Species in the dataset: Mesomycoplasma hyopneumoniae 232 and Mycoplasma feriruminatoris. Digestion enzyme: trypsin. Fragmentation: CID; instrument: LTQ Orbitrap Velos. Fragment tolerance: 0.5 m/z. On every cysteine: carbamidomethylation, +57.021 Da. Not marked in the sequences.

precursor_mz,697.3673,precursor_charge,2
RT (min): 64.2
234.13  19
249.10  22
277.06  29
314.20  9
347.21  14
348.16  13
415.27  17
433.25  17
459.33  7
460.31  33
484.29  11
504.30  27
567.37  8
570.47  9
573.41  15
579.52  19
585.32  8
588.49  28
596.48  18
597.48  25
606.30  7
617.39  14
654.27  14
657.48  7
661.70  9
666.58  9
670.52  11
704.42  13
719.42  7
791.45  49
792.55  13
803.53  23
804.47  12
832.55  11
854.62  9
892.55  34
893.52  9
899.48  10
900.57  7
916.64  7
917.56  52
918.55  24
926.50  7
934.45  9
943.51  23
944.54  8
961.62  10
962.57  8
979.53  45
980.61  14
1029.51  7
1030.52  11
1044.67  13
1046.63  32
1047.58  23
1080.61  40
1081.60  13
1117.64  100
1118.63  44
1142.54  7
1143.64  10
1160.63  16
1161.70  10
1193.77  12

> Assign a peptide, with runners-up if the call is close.
FEAENETILISK, 99%

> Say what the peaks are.
234.13 (y2) | 347.21 (y3) | 460.31 (y4) | 573.41 (y5) | 803.53 (y7) | 917.56 (y8) | 1046.63 (y9) | 1117.64 (y10) | 277.06 (b2) | 348.16 (b3) | 934.45 (b8) | 1160.63 (b10) | 657.48 (y6-NH3) | 1030.52 (b9-NH3) | 1142.54 (b10-H2O) | 1143.64 (b10-NH3) | 249.10 (a2) | 804.47 (y7 iso1) | 918.55 (y8 iso1) | 1118.63 (y10 iso1) | 1161.70 (b10 iso1)

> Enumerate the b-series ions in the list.
b2, b3, b8 and b10.

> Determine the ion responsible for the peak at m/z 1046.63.
The identity of the m/z 1046.63 peak is y9: the last 9 residues (ENETILISK), charge 1+.